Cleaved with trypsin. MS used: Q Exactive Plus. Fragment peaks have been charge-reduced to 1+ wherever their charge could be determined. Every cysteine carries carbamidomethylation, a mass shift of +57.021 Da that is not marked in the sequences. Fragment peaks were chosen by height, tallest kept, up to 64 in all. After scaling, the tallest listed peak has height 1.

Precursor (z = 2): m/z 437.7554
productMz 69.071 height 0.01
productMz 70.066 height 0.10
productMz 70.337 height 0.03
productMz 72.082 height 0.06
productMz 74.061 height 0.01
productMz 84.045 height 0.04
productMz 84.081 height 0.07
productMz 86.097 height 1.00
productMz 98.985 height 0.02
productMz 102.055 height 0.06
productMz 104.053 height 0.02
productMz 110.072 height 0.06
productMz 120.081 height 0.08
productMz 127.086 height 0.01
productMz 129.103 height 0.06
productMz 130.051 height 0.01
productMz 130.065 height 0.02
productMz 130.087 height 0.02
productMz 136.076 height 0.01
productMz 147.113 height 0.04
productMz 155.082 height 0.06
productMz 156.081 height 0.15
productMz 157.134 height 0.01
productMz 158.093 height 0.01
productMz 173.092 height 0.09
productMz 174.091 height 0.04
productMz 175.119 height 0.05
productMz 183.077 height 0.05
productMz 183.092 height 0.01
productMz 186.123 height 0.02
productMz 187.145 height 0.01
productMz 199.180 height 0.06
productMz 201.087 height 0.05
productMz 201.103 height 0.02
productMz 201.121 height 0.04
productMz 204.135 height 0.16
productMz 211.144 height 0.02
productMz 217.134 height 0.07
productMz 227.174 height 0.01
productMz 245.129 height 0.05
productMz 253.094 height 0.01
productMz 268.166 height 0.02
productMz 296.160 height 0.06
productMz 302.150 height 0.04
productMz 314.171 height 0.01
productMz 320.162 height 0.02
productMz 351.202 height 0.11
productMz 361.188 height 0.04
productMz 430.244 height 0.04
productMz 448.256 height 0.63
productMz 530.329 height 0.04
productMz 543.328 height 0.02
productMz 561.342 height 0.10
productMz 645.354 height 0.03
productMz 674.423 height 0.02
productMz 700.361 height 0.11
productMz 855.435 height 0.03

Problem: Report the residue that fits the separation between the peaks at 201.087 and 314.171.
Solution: The distance between the peaks is 113.084, which fits the residue mass of leucine or isoleucine (L/I), 113.084.

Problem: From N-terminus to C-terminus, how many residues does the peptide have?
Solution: Length: 8 residues.

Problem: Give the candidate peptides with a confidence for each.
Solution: EALLPFGK (99%)

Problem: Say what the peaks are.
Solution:
86.097: L/I immonium
448.256: y4
204.135: y2
351.202: y3
70.066: P immonium
561.342: y5
173.092: a2
120.081: F immonium
217.134: internal PF-CO
84.081: K-NH3 immonium
199.180: internal LL-CO
102.055: a1
296.160: b3-H2O
129.103: y1-H2O
183.077: b2-H2O
201.087: b2
245.129: internal PF
84.045: E-H2O immonium
147.113: y1
302.150: internal PFG
430.244: y4-H2O
674.423: y6
186.123: y2-H2O
211.144: internal LP
130.087: y1-NH3
314.171: b3
227.174: internal LL

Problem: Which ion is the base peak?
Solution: The ion at m/z 86.097 is L/I immonium, corresponding to the immonium ion of leucine or isoleucine.

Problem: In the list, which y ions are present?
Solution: y1, y2, y3, y4, y5 and y6.

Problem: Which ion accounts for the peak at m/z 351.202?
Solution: mz=351.202; ion=y3; description=the last 3 residues (FGK), charge 1+